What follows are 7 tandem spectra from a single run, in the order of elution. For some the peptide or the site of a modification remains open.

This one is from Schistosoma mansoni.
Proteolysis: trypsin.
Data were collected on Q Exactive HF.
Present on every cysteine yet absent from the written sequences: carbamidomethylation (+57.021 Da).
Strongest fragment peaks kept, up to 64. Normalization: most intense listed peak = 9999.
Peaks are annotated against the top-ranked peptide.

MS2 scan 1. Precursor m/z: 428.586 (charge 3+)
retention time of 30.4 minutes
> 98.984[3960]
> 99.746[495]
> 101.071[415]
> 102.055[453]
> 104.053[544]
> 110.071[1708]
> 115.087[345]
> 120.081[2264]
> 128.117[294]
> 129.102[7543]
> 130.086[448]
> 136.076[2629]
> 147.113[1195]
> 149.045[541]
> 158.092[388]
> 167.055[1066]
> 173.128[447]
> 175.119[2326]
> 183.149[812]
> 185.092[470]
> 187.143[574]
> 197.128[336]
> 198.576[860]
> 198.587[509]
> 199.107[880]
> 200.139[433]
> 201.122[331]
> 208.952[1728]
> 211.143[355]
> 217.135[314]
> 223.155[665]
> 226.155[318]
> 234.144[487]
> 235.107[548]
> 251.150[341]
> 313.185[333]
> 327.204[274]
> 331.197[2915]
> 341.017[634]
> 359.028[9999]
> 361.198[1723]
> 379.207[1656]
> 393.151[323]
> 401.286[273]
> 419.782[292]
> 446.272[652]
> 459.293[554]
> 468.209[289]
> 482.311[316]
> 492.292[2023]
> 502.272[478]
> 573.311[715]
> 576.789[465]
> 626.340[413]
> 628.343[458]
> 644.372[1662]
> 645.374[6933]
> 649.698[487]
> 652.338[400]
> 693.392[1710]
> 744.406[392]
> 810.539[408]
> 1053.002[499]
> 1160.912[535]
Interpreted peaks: {"147.113": "y(1)", "234.144": "y(2)", "331.197": "y(3)", "459.293": "y(4)", "693.392": "y(6)", "251.150": "b(2)", "379.207": "b(3)", "492.292": "b(4)", "129.102": "y(1)-H2O", "130.086": "y(1)-NH3", "313.185": "y(3)-H2O", "361.198": "b(3)-H2O", "223.155": "a(2)", "101.071": "immonium Q", "110.071": "immonium H", "136.076": "immonium Y"}
ID: HIQLVYAKPSK
Conf.: 0.99
Not ruled out: nothing close

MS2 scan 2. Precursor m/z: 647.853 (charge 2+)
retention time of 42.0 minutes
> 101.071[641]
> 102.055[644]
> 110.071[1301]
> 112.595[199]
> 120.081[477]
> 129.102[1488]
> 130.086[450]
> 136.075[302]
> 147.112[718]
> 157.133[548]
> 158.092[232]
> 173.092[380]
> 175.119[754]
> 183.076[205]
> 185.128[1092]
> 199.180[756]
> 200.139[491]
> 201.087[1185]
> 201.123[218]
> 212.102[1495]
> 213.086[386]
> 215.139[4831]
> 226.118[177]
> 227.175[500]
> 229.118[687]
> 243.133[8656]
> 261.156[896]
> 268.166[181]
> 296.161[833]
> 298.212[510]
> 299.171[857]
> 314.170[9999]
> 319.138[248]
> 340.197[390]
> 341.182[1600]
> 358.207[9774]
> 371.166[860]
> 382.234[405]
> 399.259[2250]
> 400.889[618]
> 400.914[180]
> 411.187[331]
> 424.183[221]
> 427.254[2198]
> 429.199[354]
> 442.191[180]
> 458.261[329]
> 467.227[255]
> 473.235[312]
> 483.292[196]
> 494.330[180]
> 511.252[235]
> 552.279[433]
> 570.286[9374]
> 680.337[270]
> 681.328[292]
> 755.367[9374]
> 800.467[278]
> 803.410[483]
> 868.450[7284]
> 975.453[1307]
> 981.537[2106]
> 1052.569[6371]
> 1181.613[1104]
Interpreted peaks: {"147.112": "y(1)", "261.156": "y(2)", "358.207": "y(3)", "473.235": "y(4)", "570.286": "y(5)", "755.367": "y(7)", "868.450": "y(8)", "981.537": "y(9)", "1052.569": "y(10)", "1181.613": "y(11)", "243.133": "b(2)", "314.170": "b(3)", "427.254": "b(4)", "129.102": "y(1)-H2O", "130.086": "y(1)-NH3", "340.197": "y(3)-H2O", "341.182": "y(3)-NH3", "552.279": "y(5)-H2O", "680.337": "y(6)-H2O", "296.161": "b(3)-H2O", "215.139": "a(2)", "399.259": "a(4)", "157.133": "int. AL-CO", "173.092": "int. EA-CO", "183.076": "int. EA-H2O", "185.128": "int. AL", "199.180": "int. LI-CO", "201.087": "int. EA", "212.102": "int. PN", "213.086": "int. PD", "226.118": "int. QP", "227.175": "int. LI", "298.212": "int. ALI", "299.171": "int. IGQ", "424.183": "int. PDPN", "101.071": "immonium Q", "102.055": "immonium E"}
ID: IEALIGQPDPNK
Conf.: 0.99
Not ruled out: nothing close

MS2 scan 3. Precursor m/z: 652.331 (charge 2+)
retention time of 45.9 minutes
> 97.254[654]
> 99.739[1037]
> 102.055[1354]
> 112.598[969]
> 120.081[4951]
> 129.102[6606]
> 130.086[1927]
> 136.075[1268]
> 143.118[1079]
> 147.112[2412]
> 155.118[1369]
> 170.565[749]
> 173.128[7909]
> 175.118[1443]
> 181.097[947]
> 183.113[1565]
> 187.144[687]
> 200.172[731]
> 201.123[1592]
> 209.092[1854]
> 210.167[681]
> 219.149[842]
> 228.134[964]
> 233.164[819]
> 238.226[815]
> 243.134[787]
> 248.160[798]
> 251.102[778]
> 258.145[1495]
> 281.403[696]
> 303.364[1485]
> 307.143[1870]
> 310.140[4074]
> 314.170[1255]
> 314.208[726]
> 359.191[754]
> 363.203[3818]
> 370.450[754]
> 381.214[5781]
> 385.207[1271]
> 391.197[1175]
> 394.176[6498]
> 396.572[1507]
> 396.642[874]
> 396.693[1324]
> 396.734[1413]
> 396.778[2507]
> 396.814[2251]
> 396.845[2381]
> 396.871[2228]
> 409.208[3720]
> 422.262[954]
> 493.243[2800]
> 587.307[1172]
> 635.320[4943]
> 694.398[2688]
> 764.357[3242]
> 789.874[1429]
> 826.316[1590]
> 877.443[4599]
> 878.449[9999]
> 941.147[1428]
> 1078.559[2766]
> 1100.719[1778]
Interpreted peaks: {"147.112": "y(1)", "307.143": "y(2)", "394.176": "y(3)", "493.243": "y(4)", "635.320": "y(6)", "764.357": "y(7)", "877.443": "y(8)", "129.102": "y(1)-H2O", "130.086": "y(1)-NH3", "209.092": "b(2)-H2O", "310.140": "b(3)-H2O", "409.208": "b(4)-H2O", "102.055": "a(1)", "258.145": "int. AVS", "314.170": "int. LEA", "314.208": "int. TVL", "385.207": "int. LEAA"}
ID: EPTVLEAAVSCK
Conf.: 0.99
Not ruled out: nothing close

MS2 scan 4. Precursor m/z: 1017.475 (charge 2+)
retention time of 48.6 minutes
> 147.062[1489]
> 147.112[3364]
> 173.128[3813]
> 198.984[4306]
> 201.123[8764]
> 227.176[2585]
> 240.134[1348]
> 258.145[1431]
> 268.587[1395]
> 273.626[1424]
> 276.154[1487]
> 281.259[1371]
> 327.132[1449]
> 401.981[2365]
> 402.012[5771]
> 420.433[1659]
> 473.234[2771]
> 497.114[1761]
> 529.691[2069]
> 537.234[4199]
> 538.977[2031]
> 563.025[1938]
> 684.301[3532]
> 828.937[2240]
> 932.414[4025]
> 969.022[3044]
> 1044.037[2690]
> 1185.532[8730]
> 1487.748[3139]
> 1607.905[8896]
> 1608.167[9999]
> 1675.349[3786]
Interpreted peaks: {"147.112": "y(1)", "276.154": "y(2)", "537.234": "y(4)", "684.301": "y(5)", "932.414": "y(7)", "201.123": "b(2)", "258.145": "y(2)-H2O", "473.234": "y(4)-CH4SO", "1185.532": "y(10)-CH4SO", "173.128": "a(2)"}
ID: SLLNDNKETSFTFM(+15.99)NEK
Conf.: 0.90
Not ruled out: nothing close

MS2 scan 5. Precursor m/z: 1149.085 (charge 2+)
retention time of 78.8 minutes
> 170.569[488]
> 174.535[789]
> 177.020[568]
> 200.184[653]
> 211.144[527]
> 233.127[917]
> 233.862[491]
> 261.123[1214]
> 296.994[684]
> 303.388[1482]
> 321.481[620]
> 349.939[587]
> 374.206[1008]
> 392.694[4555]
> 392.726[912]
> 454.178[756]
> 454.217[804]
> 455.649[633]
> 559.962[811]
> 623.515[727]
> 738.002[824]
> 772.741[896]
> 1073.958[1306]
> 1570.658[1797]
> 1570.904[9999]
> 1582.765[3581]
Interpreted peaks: {"1582.765": "y(14)", "261.123": "b(2)", "374.206": "b(3)", "233.127": "a(2)"}
ID: YPLIIDPSGQATEFLVNEYK
Conf.: 0.60
Not ruled out: anything else, probability 0.40

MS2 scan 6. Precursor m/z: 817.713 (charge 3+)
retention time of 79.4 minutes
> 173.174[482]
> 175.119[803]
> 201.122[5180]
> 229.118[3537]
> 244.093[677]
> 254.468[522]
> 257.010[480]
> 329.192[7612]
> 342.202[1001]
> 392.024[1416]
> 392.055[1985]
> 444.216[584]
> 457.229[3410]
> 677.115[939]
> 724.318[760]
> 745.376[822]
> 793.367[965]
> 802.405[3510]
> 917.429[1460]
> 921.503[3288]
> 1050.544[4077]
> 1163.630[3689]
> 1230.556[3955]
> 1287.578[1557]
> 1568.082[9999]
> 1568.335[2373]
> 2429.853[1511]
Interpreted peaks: {"175.119": "y(1)", "329.192": "y(3)", "444.216": "y(4)", "745.376": "y(7)", "802.405": "y(8)", "917.429": "y(9)", "1230.556": "y(12)", "1287.578": "y(13)", "229.118": "b(2)", "342.202": "b(3)", "457.229": "b(4)", "201.122": "a(2)"}
ID: DLIDIYSASWGPTDDGTTVDGPR
Conf.: 0.99
Not ruled out: nothing close

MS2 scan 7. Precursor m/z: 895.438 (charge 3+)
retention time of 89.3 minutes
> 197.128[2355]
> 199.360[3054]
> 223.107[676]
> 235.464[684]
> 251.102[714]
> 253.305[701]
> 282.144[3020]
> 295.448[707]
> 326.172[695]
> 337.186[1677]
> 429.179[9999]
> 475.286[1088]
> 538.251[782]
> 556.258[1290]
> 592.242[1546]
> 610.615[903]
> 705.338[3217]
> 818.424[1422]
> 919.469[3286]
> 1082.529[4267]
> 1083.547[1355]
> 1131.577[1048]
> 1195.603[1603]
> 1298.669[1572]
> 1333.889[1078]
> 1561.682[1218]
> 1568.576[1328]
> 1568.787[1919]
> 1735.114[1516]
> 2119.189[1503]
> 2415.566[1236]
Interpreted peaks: {"475.286": "y(4)", "705.338": "y(6)", "818.424": "y(7)", "919.469": "y(8)", "1082.529": "y(9)", "282.144": "b(3)", "429.179": "b(4)", "592.242": "b(5)", "197.128": "int. PV", "326.172": "int. PVE", "556.258": "int. PVETE"}
ID: (-17.03)-QVAM(+15.99)YPVETEITQLYTLDDSQLK
Conf.: 0.90
Not ruled out: nothing close